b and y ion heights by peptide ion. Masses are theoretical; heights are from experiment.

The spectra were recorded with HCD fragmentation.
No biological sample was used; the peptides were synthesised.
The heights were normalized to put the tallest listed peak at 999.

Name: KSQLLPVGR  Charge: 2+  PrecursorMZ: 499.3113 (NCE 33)
175.119	110	y1
214.634	35	y4++
216.134	102	b2
232.140	48	y2
271.176	20	y5++
331.209	22	y3
344.193	53	b3
391.748	7	y7++
428.262	999	y4
435.264	5	y8++
457.277	84	b4
541.346	529	y5
570.361	104	b5
654.430	445	y6
766.482	35	b7
782.488	361	y7
823.504	7	b8
869.520	879	y8

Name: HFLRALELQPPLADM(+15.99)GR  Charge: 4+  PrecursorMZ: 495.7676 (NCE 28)
175.119	10	y1
232.140	19	y2
247.605	6	y4++
283.124	19	y5++
285.135	34	b2
369.724	23	b6++
370.214	90	b9+++
379.176	75	y3
388.192	73	y7++
402.565	19	b10+++
434.245	170	b7++
436.718	381	y8++
490.787	395	b8++
494.203	123	y4
554.817	999	b9++
565.240	324	y5
603.343	45	b10++
651.870	25	b11++
678.324	142	y6
738.441	7	b6
775.377	179	y7
867.484	72	b7
872.429	34	y8
980.568	74	b8
1108.626	23	b9

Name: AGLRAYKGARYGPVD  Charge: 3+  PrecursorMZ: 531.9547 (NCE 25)
129.066	13	b2
134.045	461	y1
233.113	10	y2
235.148	6	b5++
316.679	8	b6++
330.166	38	y3
380.727	109	b7++
387.187	13	y4
398.251	10	b4
409.238	47	b8++
417.709	28	y8++
444.756	25	b9++
469.288	17	b5
481.756	38	y9++
522.807	73	b10++
550.251	14	y5
604.338	57	b11++
632.352	192	b6
632.849	428	b12++
681.375	34	b13++
706.352	16	y6
730.910	999	b14++
733.399	9	y13++
760.446	59	b7
761.910	26	y14++
777.389	30	y7
834.410	196	y8
962.505	12	y9